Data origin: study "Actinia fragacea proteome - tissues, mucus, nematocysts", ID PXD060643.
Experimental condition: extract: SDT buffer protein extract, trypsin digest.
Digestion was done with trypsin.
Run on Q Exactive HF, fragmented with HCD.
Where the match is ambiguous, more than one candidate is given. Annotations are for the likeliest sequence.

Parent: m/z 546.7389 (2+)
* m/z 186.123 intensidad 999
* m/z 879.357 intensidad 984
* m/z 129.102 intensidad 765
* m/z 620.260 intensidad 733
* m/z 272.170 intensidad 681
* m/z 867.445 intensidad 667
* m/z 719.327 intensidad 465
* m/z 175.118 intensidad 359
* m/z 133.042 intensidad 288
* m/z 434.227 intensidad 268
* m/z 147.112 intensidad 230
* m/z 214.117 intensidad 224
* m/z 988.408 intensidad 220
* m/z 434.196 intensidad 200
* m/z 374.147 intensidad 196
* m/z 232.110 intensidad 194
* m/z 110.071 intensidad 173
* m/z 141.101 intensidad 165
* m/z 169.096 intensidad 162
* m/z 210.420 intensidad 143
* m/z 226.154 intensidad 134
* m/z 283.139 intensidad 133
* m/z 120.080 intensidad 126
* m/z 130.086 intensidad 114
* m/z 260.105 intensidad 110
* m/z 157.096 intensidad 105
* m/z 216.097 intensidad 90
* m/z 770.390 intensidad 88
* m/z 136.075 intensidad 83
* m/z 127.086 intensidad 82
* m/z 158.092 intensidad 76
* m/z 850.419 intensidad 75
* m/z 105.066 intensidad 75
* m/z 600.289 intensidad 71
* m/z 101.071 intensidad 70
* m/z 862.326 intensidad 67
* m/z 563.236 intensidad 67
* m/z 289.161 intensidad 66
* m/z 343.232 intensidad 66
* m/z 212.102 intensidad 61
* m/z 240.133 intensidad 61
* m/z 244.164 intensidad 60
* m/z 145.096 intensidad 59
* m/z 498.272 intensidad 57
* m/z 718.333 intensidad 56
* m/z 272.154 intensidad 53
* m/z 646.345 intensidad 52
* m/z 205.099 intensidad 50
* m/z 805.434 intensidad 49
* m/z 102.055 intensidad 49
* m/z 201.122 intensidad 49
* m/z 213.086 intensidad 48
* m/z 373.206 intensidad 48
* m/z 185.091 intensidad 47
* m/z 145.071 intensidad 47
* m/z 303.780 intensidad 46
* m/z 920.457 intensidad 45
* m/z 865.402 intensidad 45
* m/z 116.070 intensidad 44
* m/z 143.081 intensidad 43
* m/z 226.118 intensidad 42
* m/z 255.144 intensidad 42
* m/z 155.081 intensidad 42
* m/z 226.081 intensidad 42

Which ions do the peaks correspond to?
175.118 [y_1+ +R]; 434.196 [y_4+ +SGD]; 563.236 [y_5+ +E]; 620.260 [y_6+ +G]; 719.327 [y_7+ +V]; 879.357 [y_8+ +C(cam)]; 214.117 [b_2+ +NV]; 374.147 [b_3+ +C(cam)]; 158.092 [y_1-NH3+]; 862.326 [y_8-NH3+]; 186.123 [a_2+]; 102.055 [imm E]; 133.042 [imm C(cam)]

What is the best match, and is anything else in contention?
NVC(cam)VGESGDR
Reliability: 99%

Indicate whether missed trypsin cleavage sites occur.
No, none.

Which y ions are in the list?
y1, y4, y5, y6, y7 and y8.

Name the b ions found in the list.
b2 and b3.

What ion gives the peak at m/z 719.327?
Peak m/z 719.327 -> y_7+: the last 7 residues (VGESGDR), charge 1+.